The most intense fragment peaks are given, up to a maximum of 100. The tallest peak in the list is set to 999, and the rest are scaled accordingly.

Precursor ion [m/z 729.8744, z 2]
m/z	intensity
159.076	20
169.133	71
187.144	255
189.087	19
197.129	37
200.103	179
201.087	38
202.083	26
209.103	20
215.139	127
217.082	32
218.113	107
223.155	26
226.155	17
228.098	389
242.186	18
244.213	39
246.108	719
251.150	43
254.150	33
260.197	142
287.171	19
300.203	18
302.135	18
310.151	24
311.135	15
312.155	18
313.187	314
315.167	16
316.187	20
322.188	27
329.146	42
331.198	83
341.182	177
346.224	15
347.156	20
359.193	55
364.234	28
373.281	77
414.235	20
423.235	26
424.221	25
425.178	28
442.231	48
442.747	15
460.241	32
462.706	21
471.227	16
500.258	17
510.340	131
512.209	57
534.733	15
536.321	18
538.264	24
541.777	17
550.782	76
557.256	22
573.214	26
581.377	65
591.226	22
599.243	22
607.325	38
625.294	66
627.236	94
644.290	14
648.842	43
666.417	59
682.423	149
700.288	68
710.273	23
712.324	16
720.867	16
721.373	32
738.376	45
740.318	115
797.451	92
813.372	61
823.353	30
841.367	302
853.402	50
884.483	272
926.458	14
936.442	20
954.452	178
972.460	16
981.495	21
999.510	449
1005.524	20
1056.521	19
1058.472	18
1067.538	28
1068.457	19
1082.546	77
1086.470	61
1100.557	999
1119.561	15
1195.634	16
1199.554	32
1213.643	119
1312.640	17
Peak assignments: 260.197 (y2 +IK), 373.281 (y3 +I), 510.340 (y4 +H), 581.377 (y5 +A), 682.423 (y6 +T), 797.451 (y7 +D), 884.483 (y8 +S), 442.747 (y8^2+), 999.510 (y9 +D), 500.258 (y9^2+), 1100.557 (y10 +T), 550.782 (y10^2+), 1213.643 (y11 +I), 607.325 (y11^2+), 246.108 (b3 +SGT), 359.193 (b4 +I), 460.241 (b5 +T), 1086.470 (b11), 1199.554 (b12 +I), 1312.640 (b13 +I), 242.186 (y2-18), 981.495 (y9-18), 1082.546 (y10-18), 541.777 (y10-18^2+), 1195.634 (y11-18), 648.842 (y12-18^2+), 228.098 (b3-18), 341.182 (b4-18), 442.231 (b5-18), 557.256 (b6-18), 644.290 (b7-18), 1068.457 (b11-18), 534.733 (b11-18^2+), 218.113 (a3), 331.198 (a4), 1058.472 (a11), 720.867 (p-18^2+), 159.076 (internal GT), 187.144 (internal TI-28), 189.087 (internal TD-28), 197.129 (internal TI-18), 209.103 (internal AH), 215.139 (internal TI), 217.082 (internal TD), 223.155 (internal HI-28), 251.150 (internal HI), 310.151 (internal TAH), 316.187 (internal TIT), 322.188 (internal AHI), 364.234 (internal HII), 423.235 (internal TAHI), 425.178 (internal DTAH)
Peptide: SGTITDSDTAHIIK (almost certain)
Mods: none
Error: -1.3 ppm
Share of listed intensity explained: 69%
Backbone bonds with an ion: 11 of 13
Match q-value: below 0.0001
Precursor neutral mass: 1457.734 Da

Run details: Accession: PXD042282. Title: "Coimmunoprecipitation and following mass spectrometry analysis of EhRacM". Material from Entamoeba histolytica HM-1:IMSS was analysed. The sample: strain: HM-1:IMSS; material: trophozoites; genotype: empty vector (pEhEx-HA mock); treatment: DSP crosslinking; medium: BIS medium; extract: anti-HA co-immunoprecipitation eluate. Cleaved with trypsin. Acquired on Orbitrap Fusion Lumos.